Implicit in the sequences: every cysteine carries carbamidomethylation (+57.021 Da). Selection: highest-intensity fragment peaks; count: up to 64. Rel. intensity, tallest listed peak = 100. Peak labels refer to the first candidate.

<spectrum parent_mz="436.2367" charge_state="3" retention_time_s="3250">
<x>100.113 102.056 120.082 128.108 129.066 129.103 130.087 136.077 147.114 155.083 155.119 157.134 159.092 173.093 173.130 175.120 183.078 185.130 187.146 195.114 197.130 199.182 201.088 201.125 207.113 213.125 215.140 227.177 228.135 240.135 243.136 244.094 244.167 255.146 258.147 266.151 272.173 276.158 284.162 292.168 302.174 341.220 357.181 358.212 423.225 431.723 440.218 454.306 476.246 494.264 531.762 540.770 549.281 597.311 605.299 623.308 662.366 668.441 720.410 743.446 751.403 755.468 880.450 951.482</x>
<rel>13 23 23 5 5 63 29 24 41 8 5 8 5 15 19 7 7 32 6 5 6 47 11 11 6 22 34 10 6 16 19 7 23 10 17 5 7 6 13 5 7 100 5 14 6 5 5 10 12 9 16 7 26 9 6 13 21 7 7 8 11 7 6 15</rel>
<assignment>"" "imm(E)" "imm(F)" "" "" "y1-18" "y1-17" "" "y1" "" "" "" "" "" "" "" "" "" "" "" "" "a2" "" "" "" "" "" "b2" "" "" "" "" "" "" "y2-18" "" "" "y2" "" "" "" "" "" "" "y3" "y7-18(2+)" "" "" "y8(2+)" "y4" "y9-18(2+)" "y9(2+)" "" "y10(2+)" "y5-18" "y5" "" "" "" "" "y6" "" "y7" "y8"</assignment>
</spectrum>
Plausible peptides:
1. ILEAEKEAFEK	99%
Modifications: none | Calculated mass: 1305.6816 Da | Share of listed intensity explained: 39% | Protein match: Cytochrome b-c1 complex subunit 7, mitochondrial (QCR7, Q5ABS1) | Protein positions: 107-117 | Measured neutral mass: 1305.688 Da

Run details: Organism: Candida albicans. Conditions of this sample: material: isolated mitochondria; extract: FASP trypsin digest. Protein cleavage by trypsin. Spectra from LTQ Orbitrap Elite, fragmentation method HCD.